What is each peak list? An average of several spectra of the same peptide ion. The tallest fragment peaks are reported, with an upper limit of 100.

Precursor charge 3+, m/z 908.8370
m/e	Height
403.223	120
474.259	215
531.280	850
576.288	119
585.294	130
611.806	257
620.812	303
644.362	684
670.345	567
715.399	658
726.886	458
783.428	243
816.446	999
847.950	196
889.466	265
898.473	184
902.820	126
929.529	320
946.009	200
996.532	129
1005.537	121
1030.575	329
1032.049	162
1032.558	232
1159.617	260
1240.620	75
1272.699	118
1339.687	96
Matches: {"ISGSLHMTIQTAVLIETLTALGAEVR": "99%"}
Monoisotopic mass: 2723.4892 Da | Matched intensity: 100%
Explained peaks:
- 403.223: y3
- 474.259: y4
- 531.280: y5
- 576.288: b11-18^2+
- 585.294: b11^2+
- 611.806: b12-18^2+
- 620.812: b12^2+
- 644.362: y6
- 670.345: b13^2+
- 715.399: y7
- 726.886: b14^2+
- 783.428: b15^2+
- 816.446: y8
- 847.950: b16^2+
- 889.466: b17-18^2+
- 898.473: b17^2+
- 902.820: precursor-18^3+
- 929.529: y9
- 946.009: b18-18^2+
- 996.532: b19-18^2+
- 1005.537: b19^2+
- 1030.575: y10
- 1032.049: b20-18^2+
- 1032.558: b20-18^2+ M+1
- 1159.617: y11
- 1240.620: b12
- 1272.699: y12
- 1339.687: b13

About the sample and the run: The specimen is from Zea mays. Which fragmentation method? CID.